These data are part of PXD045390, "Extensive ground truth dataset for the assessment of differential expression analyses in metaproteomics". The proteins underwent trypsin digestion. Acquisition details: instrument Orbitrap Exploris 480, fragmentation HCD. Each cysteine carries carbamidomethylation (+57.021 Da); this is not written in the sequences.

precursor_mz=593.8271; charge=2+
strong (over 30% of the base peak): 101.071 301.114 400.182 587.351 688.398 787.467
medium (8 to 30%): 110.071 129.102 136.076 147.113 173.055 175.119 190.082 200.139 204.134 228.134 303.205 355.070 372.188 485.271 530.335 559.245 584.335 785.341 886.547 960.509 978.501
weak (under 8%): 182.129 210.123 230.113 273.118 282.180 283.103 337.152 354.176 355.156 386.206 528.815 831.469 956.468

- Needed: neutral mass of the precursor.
  From (m/z − 1.00728) × 2 we get 1185.640 Da.

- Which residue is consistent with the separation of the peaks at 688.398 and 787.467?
  The two peaks differ by 99.069; this matches valine (V), residue mass 99.068.

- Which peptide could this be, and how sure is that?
  GDQVVTGGGLVGK
Estimated confidence: 0.99
Close rivals: -

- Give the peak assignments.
  101.071 immonium Q | 129.102 y1-H2O | 147.113 y1 | 173.055 b2 | 200.139 QV-CO internal | 204.134 y2 | 228.134 QV internal | 273.118 a3 | 283.103 b3-H2O | 301.114 b3 | 303.205 y3 | 372.188 a4 | 400.182 b4 | 587.351 y7 | 688.398 y8 | 787.467 y9

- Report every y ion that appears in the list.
  y1, y2, y3, y7, y8 and y9.

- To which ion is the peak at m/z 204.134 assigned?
  The ion at m/z 204.134 is y2, corresponding to the last 2 residues (GK), charge 1+.